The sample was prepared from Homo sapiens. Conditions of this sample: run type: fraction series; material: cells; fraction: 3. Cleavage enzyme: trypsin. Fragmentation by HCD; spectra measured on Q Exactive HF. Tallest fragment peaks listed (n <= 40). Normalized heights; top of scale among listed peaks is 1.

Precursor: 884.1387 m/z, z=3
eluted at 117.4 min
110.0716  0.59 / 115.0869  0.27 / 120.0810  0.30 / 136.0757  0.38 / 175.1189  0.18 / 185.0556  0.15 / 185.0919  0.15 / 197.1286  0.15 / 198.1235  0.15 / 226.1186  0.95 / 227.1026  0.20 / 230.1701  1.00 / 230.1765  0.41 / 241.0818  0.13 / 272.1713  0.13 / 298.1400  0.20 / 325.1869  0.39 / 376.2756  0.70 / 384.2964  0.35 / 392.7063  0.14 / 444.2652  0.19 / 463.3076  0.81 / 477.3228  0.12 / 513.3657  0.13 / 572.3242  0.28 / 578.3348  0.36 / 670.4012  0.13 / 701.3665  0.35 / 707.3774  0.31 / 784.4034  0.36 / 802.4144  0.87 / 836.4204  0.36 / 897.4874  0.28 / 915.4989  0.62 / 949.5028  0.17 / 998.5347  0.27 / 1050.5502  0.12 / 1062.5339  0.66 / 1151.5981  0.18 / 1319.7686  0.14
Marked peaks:
* 230.1701 = whole tag
* 226.1186 = PQ internal
* 802.4144 = b5
* 463.3076 = y2
* 376.2756 = y1
* 1062.5339 = b7
* 915.4989 = b6
* 325.1869 = PQV internal
* 578.3348 = y3
* 784.4034 = b5-H2O
* 836.4204 = y5
* 701.3665 = b4
* 707.3774 = y4
* 572.3242 = b3
* 897.4874 = b6-H2O
* 998.5347 = b7-CH4SO
* 444.2652 = b2
* 1151.5981 = y8
* 949.5028 = y6
* 198.1235 = PQ-CO internal
* 1050.5502 = y7
Proposed peptides:
1. [+229.1629]-DVQETLM[+15.9949]PQVLTTLEEDSK[+229.1629] 0.99
Molecular formula: C108[13C]8H194N24[15N]2O41S; Theoretical neutral mass: 2649.3825 Da; Backbone bonds with an ion: 14 of 18; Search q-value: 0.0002; From protein: Dynein axonemal assembly factor 5 (DNAAF5, Q86Y56); Protein's organism: Homo sapiens; Precursor neutral mass: 2649.394 Da